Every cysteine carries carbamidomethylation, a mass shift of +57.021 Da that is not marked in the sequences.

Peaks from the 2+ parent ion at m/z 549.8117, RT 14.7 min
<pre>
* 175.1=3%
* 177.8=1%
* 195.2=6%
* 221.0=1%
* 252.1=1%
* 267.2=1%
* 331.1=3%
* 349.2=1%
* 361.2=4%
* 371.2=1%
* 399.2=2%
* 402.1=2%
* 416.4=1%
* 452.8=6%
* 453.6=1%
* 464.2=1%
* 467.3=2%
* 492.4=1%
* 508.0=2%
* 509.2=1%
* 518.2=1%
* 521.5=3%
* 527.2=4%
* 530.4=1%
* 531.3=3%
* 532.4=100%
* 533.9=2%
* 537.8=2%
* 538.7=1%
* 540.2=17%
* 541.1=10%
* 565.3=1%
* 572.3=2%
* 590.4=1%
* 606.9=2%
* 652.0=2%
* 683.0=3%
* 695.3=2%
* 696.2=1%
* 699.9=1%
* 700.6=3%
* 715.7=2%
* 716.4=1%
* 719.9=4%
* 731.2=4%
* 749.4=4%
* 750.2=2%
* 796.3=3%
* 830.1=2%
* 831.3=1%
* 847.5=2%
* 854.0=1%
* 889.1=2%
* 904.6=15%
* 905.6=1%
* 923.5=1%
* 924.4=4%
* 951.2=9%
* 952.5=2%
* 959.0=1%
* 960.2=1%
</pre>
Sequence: GHGFQGVIKR
ID confidence: 99%
Next best: none
Calculated monoisotopic mass: 1097.6094 Da
Error: -0.5 ppm
Explained intensity: 19%
Bonds covered: 7 of 9
What each peak is: 175.1 y1 | 195.2 b2 | 452.8 y8 2+ | 521.5 y9 2+ | 527.2 b5 | 572.3 y5 | 700.6 y6 | 796.3 b8 | 847.5 y7 | 904.6 y8 | 905.6 y8 isotope | 924.4 b9

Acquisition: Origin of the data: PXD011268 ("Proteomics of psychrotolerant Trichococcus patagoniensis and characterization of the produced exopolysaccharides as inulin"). The sample originates from Trichococcus patagoniensis. Sample details: strain: DSM 18806T; material: cells; treatment: growth at 30 °C; extract: French press lysate, in-gel tryptic digest; fraction: gel slice d. Enzyme: trypsin. Setup: LTQ Orbitrap, CID. The fragment scans are low resolution (about ±0.5 m/z).